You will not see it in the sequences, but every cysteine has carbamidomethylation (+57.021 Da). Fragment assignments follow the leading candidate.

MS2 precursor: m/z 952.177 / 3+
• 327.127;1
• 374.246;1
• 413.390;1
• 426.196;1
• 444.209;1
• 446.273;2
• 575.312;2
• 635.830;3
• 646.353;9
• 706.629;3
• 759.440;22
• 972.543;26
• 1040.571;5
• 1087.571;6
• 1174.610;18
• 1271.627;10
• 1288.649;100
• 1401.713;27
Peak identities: y(4) (446.27) | y(5) +E (575.31) | y(6) +A (646.35) | y(7) +L (759.44) | y(9) +NV (972.54) | y(10) +D (1087.57) | y(11) +S (1174.61) | y(12) +N (1288.65) | y(13) +I (1401.71) | b(4) (444.21) | b(10) (1040.57) | y(12)-NH3 (1271.63) | y(12)-H2O^2 (635.83) | b(4)-H2O (426.20)
Top candidate: VESQPVSSLIQTALINSDNVLAESLAR
Match confidence: 90%
Modifications: none
Calculated monoisotopic mass: 2853.5084 Da
Explained intensity: 97%
Bonds covered: 11 of 26
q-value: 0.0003
Protein match: D-alanyl-D-alanine carboxypeptidase (pbpE, A0AAI8ZH23)
Taxon: Clavibacter nebraskensis

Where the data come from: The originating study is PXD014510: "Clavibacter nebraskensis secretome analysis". The origin of the sample is Clavibacter nebraskensis NCPPB 2581. The sample: material: bacterial secretome; strain: DOAB232 (weakly aggressive); medium: tomato xylem sap (non-host). Digestion of the proteins employed trypsin. Spectra from Q Exactive.